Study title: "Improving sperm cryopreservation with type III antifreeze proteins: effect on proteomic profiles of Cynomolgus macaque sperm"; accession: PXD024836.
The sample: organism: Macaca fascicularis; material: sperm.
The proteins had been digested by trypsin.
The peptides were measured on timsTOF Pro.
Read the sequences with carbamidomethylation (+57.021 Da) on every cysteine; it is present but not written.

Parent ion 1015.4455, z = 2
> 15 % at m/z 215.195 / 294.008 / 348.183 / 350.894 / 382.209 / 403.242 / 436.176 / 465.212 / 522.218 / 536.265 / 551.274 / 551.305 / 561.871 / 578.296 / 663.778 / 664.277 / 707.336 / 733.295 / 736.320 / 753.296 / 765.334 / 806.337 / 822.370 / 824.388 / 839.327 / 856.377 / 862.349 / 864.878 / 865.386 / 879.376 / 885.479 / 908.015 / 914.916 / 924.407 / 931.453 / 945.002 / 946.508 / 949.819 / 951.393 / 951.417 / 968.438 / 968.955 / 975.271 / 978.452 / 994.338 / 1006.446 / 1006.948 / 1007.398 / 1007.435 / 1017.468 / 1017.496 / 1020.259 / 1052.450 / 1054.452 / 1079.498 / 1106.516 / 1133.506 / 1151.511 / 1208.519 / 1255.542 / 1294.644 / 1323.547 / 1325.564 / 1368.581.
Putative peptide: AMVYLEDETVNTDLCEK 99%
Modified residues: only the fixed ones; Calculated monoisotopic mass: 2028.9020 Da; Precursor error: -12.6 ppm; Intensity explained: 44%; Bond coverage: 10 of 16
Fragment assignments: 978.45: y8, 879.38: y7, 465.21: b4, 436.18: y3, 578.30: b5, 1079.50: y9, 1006.95: parent-17^2, 822.37: b7, 765.33: y6, 707.34: b6, 1006.45: parent-18^2, 1151.51: b10, 864.88: y14^2, 1133.51: b10-18, 1323.55: y11, 951.42: b8, 1208.52: y10, 856.38: y14-17^2, 1052.45: b9, 862.35: y7-17